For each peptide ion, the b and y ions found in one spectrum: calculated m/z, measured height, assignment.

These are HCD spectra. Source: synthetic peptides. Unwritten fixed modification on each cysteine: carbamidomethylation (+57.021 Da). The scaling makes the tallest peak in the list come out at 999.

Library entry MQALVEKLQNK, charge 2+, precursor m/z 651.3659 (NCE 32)
147.113 70 y1
260.106 999 b2
261.156 190 y2
331.143 969 b3
389.214 110 y3
429.756 40 y7++
444.228 180 b4
486.298 60 y8++
502.298 270 y4
521.816 170 y9++
543.296 40 b5
585.846 100 y10++
630.393 270 y5
672.339 20 b6
759.436 490 y6
800.433 10 b7
858.504 649 y7
913.518 70 b8
971.588 420 y8
1041.576 50 b9
1042.625 879 y9
1155.619 30 b10
1170.684 50 y10

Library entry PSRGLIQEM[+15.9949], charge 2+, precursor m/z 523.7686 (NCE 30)
166.053 999 y1
295.096 350 y2
376.724 140 b7++
423.154 180 y3
441.246 280 b8++
511.299 270 b5
624.383 859 b6
752.441 999 b7
881.484 759 b8
949.477 90 y8

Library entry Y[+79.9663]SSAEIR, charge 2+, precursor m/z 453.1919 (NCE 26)
175.119 250 y1
288.203 230 y2
331.069 220 b2
417.246 220 y3
418.101 90 b3
488.283 270 y4
575.315 999 y5
662.347 290 y6

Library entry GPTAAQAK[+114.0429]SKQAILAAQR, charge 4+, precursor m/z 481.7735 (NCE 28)
155.081 100 b2
175.119 60 y1
223.130 40 y4++
256.129 90 b3
279.672 90 y5++
303.178 90 y2
327.166 50 b4
374.215 430 y3
398.203 80 b5
418.558 30 b12+++
445.252 999 y4
456.253 50 b13+++
526.262 60 b6
543.325 30 y10++
558.336 899 y5
590.671 40 y16+++
591.815 50 b11++
597.299 40 b7
627.333 320 b12++
664.394 40 y11++
671.420 60 y6
683.875 260 b13++
699.912 100 y12++
740.418 50 b14++
742.457 40 y7
763.942 30 y13++
799.460 60 y14++
839.437 40 b8
870.516 20 y8

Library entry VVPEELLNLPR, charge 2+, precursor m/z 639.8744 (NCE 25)
199.144 40 b2
272.172 20 y2
499.299 20 y4
540.806 999 y9++
590.340 10 y10++
612.383 30 y5
725.467 20 y6
854.509 40 y7
983.552 20 y8
1080.605 140 y9

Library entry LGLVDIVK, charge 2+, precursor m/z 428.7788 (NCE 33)
147.113 180 y1
171.113 280 b2
246.181 270 y2
284.197 70 b3
359.265 170 y3
383.265 10 b4
474.292 320 y4
498.292 280 b5
573.361 400 y5
686.445 260 y6
743.466 999 y7

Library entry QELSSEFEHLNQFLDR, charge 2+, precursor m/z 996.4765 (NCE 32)
175.119 509 y1
258.108 519 b2
290.146 150 y2
371.193 310 b3
403.230 170 y3
458.225 30 b4
521.775 130 y8++
550.298 260 y4
586.296 30 y9++
659.831 140 y10++
674.299 20 b6
678.357 220 y5
724.352 30 y11++
767.868 180 y12++
792.400 829 y6
811.384 350 y13++
867.926 400 y14++
905.484 739 y7
1042.543 999 y8
1087.469 40 b9
1171.585 569 y9
1200.553 20 b10
1314.596 60 b11
1318.654 609 y10
1447.696 280 y11
1534.729 360 y12
1621.760 420 y13
1734.845 210 y14

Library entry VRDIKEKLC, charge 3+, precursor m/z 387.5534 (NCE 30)
179.048 340 y1
256.177 60 b2
292.133 100 y2
339.186 160 y5++
371.204 999 b3
395.728 200 y6++
420.228 80 y3
435.264 60 b7++
484.288 120 b4
491.806 60 b8++
549.270 280 y4
612.383 50 b5
677.365 200 y5
741.425 30 b6

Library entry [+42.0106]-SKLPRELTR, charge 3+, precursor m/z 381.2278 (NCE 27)
175.119 30 y1
258.145 30 b2
276.167 10 y2
337.701 20 y5++
371.229 50 b3
377.216 10 b6++
386.227 979 y6++
389.251 20 y3
433.758 10 b7++
442.769 999 y7++
506.817 410 y8++
518.293 20 y4

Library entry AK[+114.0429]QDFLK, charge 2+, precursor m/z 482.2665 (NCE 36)
147.113 999 y1
260.197 310 y2
314.182 160 b2
407.265 370 y3
442.241 70 b3
446.748 50 y6++
522.292 350 y4
557.268 100 b4
650.351 869 y5
704.336 80 b5
892.489 100 y6

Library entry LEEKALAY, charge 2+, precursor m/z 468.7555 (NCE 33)
182.081 999 y1
243.134 330 b2
253.118 260 y2
366.202 20 y3
372.177 60 b3
437.239 20 y4
500.271 90 b4
565.334 100 y5
571.309 350 b5
684.393 140 b6
694.377 240 y6
755.430 100 b7
823.420 190 y7